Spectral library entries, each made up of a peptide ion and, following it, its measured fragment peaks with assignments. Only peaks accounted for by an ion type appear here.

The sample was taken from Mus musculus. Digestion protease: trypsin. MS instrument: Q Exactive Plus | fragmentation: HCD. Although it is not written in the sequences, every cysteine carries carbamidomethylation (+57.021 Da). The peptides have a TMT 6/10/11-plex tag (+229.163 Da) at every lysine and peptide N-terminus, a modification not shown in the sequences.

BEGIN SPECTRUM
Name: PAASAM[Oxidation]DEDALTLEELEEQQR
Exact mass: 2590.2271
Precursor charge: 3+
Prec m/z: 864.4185
175.119 ... 71 "y1"
187.144 ... 39 "LT-CO internal"
197.128 ... 25 "LT-H2O internal"
215.139 ... 50 "LT internal"
230.170 ... 29 "whole tag"
243.134 ... 33 "LE internal"
245.077 ... 46 "DE internal"
259.092 ... 23 "EE internal"
263.070 ... 20 "M[Oxidation]D internal"
286.151 ... 17 "y2-NH3"
303.177 ... 28 "y2"
360.104 ... 34 "DED internal"
372.176 ... 21 "LEE internal"
398.260 ... 31 "b2"
431.236 ... 51 "y3"
469.297 ... 70 "b3"
556.330 ... 54 "b4"
560.279 ... 60 "y4"
627.366 ... 100 "b5"
689.321 ... 58 "y5"
774.401 ... 62 "b6"
802.405 ... 47 "y6"
825.430 ... 17 "b7-CH4SO"
889.427 ... 25 "b7"
931.447 ... 37 "y7"
1060.489 ... 56 "y8"
1069.499 ... 24 "b9-CH4SO"
1133.497 ... 32 "b9"
1173.575 ... 24 "y9"
1204.534 ... 33 "b10"
1274.622 ... 42 "y10"
END SPECTRUM
Match confidence: firm

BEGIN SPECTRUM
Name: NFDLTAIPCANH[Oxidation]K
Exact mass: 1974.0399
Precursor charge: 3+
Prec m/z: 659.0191
110.071 ... 12 "Imm-H"
120.081 ... 11 "Imm-F"
230.095 ... 9 "PC-CO internal"
230.170 ... 52 "whole tag"
258.090 ... 16 "PC internal"
265.168 ... 13 "y2^2+"
344.213 ... 9 "b1"
376.275 ... 100 "y1"
486.249 ... 36 "y6^2+"
491.281 ... 8 "b2"
529.328 ... 19 "y2"
596.223 ... 12 "PCANH[Oxidation] internal"
606.307 ... 54 "b3"
714.405 ... 9 "y4"
719.390 ... 25 "b4"
802.427 ... 19 "b5-H2O"
820.437 ... 31 "b5"
873.464 ... 12 "b6-H2O"
891.474 ... 41 "b6"
971.489 ... 25 "y6"
1004.556 ... 12 "b7"
END SPECTRUM
Match confidence: good